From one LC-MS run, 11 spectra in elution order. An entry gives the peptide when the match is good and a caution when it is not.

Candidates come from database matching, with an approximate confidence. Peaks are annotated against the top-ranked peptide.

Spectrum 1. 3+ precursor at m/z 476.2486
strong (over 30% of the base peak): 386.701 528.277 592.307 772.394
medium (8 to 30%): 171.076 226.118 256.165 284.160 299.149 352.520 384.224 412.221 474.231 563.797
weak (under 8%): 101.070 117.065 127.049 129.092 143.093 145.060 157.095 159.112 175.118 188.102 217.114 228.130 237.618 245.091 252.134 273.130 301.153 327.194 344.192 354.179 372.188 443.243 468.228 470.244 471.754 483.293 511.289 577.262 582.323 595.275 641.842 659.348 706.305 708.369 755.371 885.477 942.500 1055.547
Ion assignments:
  117.065 a2
  127.049 b2-H2O
  145.060 b2
  171.076 internal-P[Oxidation]G
  175.118 y1
  226.118 b3-H2O
  237.618 y4^2+
  284.160 internal-P[Oxidation]GI
  301.153 b4
  344.192 a5
  354.179 b5-H2O
  372.188 b5
  386.701 y7^2+
  412.221 internal-P[Oxidation]GKP[Oxidation]
  443.243 y8^2+
  470.244 precursor-H2O^3+
  471.754 y9^2+
  474.231 y4
  528.277 y10^2+
  563.797 y11^2+
  582.323 internal-P[Oxidation]GIP[Oxidation]GK
  592.307 y12^2+
  641.842 y13^2+
  659.348 y6
  755.371 y7-NH3
  772.394 y7
  885.477 y8
  942.500 y9
  1055.547 y10
Peptide call: GSVGAP[Oxidation]GIP[Oxidation]GKP[Oxidation]GER (likely, 75%); else something unlisted (unlikely, 25%)

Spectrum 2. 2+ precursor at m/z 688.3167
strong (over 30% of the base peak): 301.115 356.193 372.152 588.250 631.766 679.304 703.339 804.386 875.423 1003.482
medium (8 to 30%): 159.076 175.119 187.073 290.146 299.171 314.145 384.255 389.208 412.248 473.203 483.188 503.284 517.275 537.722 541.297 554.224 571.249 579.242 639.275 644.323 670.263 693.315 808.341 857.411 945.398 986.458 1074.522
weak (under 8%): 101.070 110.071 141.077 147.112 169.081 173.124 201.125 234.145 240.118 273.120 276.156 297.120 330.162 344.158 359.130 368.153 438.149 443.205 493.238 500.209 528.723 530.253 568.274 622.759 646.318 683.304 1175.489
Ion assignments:
  101.070 immonium Q
  159.076 a2
  175.119 y1
  187.073 b2
  273.120 a3
  290.146 y2
  301.115 b3
  314.145 internal-NAQ
  344.158 a4
  372.152 b4
  483.188 b5-NH3
  493.238 y9-H2O^2+
  500.209 b5
  517.275 y4
  554.224 b6-NH3
  571.249 b6
  646.318 y5
  679.304 precursor-NH3^2+
  703.339 y6
  804.386 y7
  857.411 y8-H2O
  875.423 y8
  986.458 y9-NH3
  1003.482 y9
  1074.522 y10
Peptide call: DANAQATGENIDR with an M+1 precursor (confident, 99%)

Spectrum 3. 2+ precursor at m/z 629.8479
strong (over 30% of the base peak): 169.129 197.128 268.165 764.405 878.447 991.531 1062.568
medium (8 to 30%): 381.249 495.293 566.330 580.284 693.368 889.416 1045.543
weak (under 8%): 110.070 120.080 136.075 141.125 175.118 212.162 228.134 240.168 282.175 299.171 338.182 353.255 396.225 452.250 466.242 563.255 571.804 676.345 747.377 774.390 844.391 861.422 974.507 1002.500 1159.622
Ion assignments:
  136.075 immonium Y
  175.118 y1
  197.128 b2
  228.134 internal-LN
  240.168 a3
  268.165 b3
  299.171 internal-ALN
  338.182 y2
  353.255 a4
  381.249 b4
  466.242 y3
  495.293 b5
  563.255 y4-NH3
  566.330 b6
  580.284 y4
  676.345 y5-NH3
  693.368 y5
  747.377 y6-NH3
  764.405 y6
  861.422 y7-NH3
  878.447 y7
  974.507 y8-NH3
  991.531 y8
  1045.543 y9-NH3
  1062.568 y9
Peptide call: [Delta:H(2)C(2)]-VAALNAINQYR (likely, 80%); else something unlisted (unlikely, 20%)

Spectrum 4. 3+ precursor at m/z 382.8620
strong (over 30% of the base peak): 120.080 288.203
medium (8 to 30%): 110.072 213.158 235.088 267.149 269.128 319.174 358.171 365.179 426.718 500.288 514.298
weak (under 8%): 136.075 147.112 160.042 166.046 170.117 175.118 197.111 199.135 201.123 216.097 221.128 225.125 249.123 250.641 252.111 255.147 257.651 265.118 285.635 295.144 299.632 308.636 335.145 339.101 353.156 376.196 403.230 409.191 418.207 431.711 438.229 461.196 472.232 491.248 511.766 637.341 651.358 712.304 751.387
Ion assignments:
  110.072 immonium H
  120.080 immonium F
  175.118 y1
  216.097 internal-TN
  221.128 internal-FT-CO
  249.123 internal-FT
  250.641 y4^2+
  252.111 internal-NH
  267.149 a2
  288.203 y2
  295.144 b2
  319.174 y5^2+
  335.145 internal-TNH-H2O
  353.156 internal-TNH
  376.196 y6^2+
  403.230 y3
  418.207 y7-NH3^2+
  426.718 y7^2+
  491.248 y8-H2O^2+
  637.341 y5
  751.387 y6
Peptide call: FFTNHPDLR (confident, 99%)

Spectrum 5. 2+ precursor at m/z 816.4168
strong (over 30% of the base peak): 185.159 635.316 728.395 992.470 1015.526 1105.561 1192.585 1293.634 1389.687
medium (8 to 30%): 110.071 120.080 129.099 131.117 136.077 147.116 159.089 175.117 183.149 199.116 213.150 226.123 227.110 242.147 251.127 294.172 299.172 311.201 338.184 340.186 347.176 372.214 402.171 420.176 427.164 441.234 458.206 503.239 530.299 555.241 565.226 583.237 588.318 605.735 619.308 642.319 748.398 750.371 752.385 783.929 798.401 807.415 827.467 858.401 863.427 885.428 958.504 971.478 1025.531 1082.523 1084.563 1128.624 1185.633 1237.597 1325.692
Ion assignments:
  136.077 immonium Y
  175.117 y1
  226.123 b3
  338.184 y2
  635.316 y5
  748.398 y6
  752.385 y13^2+
  807.415 precursor-H2O^2+
  863.427 y7
  992.470 y8
  1105.561 y9
  1192.585 y10
  1293.634 y11
  1389.687 y12-NH3
Peptide call: AGPITSIEDIPAEYR (confident, 99%)

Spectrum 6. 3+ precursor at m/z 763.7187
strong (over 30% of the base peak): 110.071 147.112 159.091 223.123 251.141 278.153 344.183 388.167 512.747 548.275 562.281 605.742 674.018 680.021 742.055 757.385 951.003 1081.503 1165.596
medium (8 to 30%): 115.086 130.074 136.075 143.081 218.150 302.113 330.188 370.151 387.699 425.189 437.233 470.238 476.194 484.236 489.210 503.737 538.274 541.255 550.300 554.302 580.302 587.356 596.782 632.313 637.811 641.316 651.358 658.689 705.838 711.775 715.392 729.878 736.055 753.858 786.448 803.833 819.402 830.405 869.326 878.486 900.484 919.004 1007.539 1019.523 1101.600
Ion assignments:
  110.071 immonium H
  136.075 immonium Y
  147.112 y1
  278.153 y2
  370.151 b3-H2O
  388.167 b3
  425.189 y3
  484.236 b8^2+
  489.210 b4
  503.737 b9-H2O^2+
  512.747 b9^2+
  538.274 y4
  562.281 b10^2+
  587.356 y5-CH4SO
  632.313 b12-H2O^2+
  641.316 b12^2+
  651.358 y5
  680.021 y18^3+
  705.838 b13^2+
  729.878 y13^2+
  742.055 precursor-CH4SO^3+
  753.858 b14-H2O^2+
  757.385 precursor-H2O^3+
  819.402 b15^2+
  830.405 b7
  878.486 y7
  919.004 y17-CH4SO^2+
  951.003 y17^2+
  1019.523 y18^2+
  1101.600 y10-CH4SO
  1165.596 y10
Peptide call: SYHTLIDHGVSAENIILM[Oxidation]MK with an M+1 precursor (probable, 95%)

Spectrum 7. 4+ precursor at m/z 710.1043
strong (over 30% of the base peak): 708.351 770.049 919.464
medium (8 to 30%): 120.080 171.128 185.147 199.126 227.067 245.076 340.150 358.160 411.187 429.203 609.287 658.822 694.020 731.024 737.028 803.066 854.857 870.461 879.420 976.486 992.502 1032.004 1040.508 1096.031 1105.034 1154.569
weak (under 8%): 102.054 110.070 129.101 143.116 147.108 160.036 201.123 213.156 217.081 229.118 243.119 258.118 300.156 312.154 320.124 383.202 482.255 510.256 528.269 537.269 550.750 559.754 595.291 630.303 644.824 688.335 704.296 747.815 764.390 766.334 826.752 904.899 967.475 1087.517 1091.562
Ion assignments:
  102.054 a1
  110.070 immonium H
  120.080 immonium F
  129.101 y1-H2O
  201.123 internal-DL-CO
  217.081 a2
  227.067 b2-H2O
  229.118 internal-DL
  245.076 b2
  300.156 internal-DLA
  340.150 b3-H2O
  358.160 b3
  411.187 b4-H2O
  510.256 b5-H2O
  528.269 b5
  537.269 y4
  737.028 y18^3+
  766.334 y6
  770.049 y19^3+
  803.066 y20^3+
  826.752 y21^3+
  879.420 y7
  919.464 y15^2+
  967.475 y16-H2O^2+
  976.486 y16^2+
  992.502 y8
  1032.004 y17-NH3^2+
  1040.508 y17^2+
  1091.562 y9
  1096.031 y18-H2O^2+
  1105.034 y18^2+
  1154.569 y19^2+
Peptide call: EDLAVVEQNPHLFDHVIINDNFEK with an M+2 precursor (confident, 99%)

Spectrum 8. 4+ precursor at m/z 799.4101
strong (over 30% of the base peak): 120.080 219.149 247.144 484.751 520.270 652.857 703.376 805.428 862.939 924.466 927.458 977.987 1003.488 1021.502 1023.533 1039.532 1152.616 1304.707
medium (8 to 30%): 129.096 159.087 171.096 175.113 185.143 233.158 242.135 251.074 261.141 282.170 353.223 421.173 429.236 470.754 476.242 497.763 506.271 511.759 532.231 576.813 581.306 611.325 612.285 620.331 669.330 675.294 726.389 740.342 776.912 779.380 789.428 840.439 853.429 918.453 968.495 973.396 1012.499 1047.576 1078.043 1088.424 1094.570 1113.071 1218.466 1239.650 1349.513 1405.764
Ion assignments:
  120.080 immonium F
  421.173 internal-DGFT
  476.242 b9-NH3^2+
  484.751 b9^2+
  511.759 b10-NH3^2+
  520.270 b10^2+
  576.813 b11^2+
  611.325 b12-H2O^2+
  612.285 y5
  620.331 b12^2+
  652.857 y12^2+
  703.376 y13^2+
  726.389 b7
  740.342 y6
  776.912 y14^2+
  805.428 y15^2+
  840.439 b8
  853.429 y7
  862.939 y16^2+
  918.453 y17-H2O^2+
  924.466 y8
  927.458 y17^2+
  968.495 b9
  977.987 y18^2+
  1012.499 y19-H2O^2+
  1021.502 y19^2+
  1023.533 y9
  1039.532 b10
  1078.043 y20^2+
  1094.570 y10
  1152.616 b11
  1239.650 b12
  1304.707 y12
  1405.764 y13
Peptide call: FLLSHGANQALSTEDGFTPLAVALQQGHDR with an M+1 precursor (confident, 99%)

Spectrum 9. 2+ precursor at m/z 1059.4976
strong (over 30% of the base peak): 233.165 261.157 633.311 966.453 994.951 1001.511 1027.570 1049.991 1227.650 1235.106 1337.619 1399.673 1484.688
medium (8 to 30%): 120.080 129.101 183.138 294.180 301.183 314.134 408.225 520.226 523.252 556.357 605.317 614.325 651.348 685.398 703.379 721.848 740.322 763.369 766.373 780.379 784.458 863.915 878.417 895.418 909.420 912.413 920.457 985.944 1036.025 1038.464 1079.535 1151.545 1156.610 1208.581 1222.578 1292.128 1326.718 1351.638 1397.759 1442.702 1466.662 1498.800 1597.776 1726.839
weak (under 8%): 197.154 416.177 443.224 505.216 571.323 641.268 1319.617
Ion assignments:
  120.080 immonium F
  129.101 y1-H2O
  294.180 y2
  408.225 y3
  505.216 internal-C[Methylthio]LEL
  520.226 b4
  523.252 y4
  605.317 a5
  633.311 b5
  651.348 y5
  766.373 y6
  780.379 b6
  863.915 y14^2+
  895.418 y7
  909.420 b7
  912.413 b15^2+
  920.457 y15^2+
  966.453 y8
  985.944 b16^2+
  994.951 y16^2+
  1038.464 b8
  1049.991 precursor-H2O^2+
  1079.535 y9
  1151.545 b9
  1208.581 y10
  1222.578 b10
  1319.617 y11-H2O
  1337.619 y11
  1351.638 b11
  1466.662 b12
  1484.688 y12
  1597.776 y13
  1726.839 y14
Peptide call: KC[Methylthio]LELFEEIAEDKDNFK with an M+1 precursor (confident, 99%)

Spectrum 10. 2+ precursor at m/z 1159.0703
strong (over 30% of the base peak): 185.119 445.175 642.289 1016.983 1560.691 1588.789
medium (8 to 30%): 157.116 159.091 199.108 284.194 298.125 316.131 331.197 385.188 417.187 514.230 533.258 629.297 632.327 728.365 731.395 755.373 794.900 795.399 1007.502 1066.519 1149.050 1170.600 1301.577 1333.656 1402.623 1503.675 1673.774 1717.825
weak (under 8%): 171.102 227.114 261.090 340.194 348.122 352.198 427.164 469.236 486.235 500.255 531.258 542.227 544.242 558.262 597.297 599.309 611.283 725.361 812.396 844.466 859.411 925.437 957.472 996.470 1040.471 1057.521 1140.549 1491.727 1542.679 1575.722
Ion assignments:
  284.194 b3
  298.125 internal-PSM-H2O
  316.131 internal-PSM
  331.197 y3
  348.122 internal-SME
  445.175 internal-PSME
  533.258 y5
  542.227 internal-PSMEP
  632.327 y6
  728.365 b7
  731.395 y7
  794.900 y14^2+
  795.399 y14^2+ M+1
  844.466 y8
  859.411 y15^2+
  1016.983 y18^2+
  1057.521 y19-H2O^2+
  1066.519 y19^2+
  1170.600 y10
  1333.656 y11
  1491.727 y13
  1588.789 y14
  1717.825 y15
Peptide call: IAVPSMEPGTYYYLVVDSPSK with an M+1 precursor (probable, 90%)

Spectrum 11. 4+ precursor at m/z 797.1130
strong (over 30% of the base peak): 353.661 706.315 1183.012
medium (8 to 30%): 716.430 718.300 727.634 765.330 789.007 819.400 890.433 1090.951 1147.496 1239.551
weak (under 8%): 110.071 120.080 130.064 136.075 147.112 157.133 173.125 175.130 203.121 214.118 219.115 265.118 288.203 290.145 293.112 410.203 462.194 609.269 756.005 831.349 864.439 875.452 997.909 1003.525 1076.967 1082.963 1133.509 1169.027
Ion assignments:
  110.071 immonium H
  120.080 immonium F
  136.075 immonium Y
  290.145 y2
  293.112 b5-H2O^2+
  353.661 y6^2+
  410.203 y7^2+
  462.194 y4
  609.269 y5
  706.315 y6
  718.300 y13-NH3^2+
  727.634 b18^3+
  765.330 b19^3+
  789.007 b20^3+
  819.400 y7
  831.349 b7
  890.433 y8
  997.909 b17^2+
  1003.525 y9
  1090.951 b18^2+
  1147.496 b19^2+
  1183.012 b20^2+
  1239.551 b21^2+
Peptide call: DRESDDLKEYLTEHC[Methylthio]GGWLAIPFGDDR with an M+2 precursor (probable, 90%)

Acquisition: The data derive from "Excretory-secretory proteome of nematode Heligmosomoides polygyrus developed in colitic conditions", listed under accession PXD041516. The biological material was derived from Heligmosomoides polygyrus bakeri. L4 larvae collected 6 days post infection, cultured in vitro by sex; excretory-secretory proteins trypsin digested; LC-MS/MS on LTQ Orbitrap Elite (HCD); Mascot search against NCBInr Nematoda. Conditions of this sample: material: excretory-secretory products; time: L4 stage (6 days post infection). Digestion enzyme: trypsin. Measured on LTQ Orbitrap Elite.